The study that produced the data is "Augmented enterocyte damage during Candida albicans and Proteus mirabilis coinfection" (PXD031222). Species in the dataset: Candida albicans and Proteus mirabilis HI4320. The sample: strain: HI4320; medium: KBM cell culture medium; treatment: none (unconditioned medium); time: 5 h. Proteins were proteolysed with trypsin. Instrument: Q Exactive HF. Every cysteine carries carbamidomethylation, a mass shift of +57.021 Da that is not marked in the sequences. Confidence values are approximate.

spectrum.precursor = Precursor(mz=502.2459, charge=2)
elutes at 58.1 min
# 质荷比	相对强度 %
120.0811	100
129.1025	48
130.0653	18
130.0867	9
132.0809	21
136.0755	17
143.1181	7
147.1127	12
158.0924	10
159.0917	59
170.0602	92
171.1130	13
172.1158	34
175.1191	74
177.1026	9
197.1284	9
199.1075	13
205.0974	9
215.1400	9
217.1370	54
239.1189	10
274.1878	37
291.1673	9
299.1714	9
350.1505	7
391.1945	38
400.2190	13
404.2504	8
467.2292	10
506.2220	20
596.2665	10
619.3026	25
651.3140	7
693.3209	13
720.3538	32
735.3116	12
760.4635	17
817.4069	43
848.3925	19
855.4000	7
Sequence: WPTLDTDR - 0.99
Modified residues: none | Calculated monoisotopic mass: 1002.4771 Da | Precursor mass error: +0.2 ppm | Explained intensity: 31% | Neutral mass: 1002.477 Da | Order taken from the database: T6-D7
Ion assignments: 158.0924 is y1-NH3, 159.0917 is imm W, 175.1191 is y1, 391.1945 is y3, 506.2220 is y4, 619.3026 is y5, 720.3538 is y6, 817.4069 is y7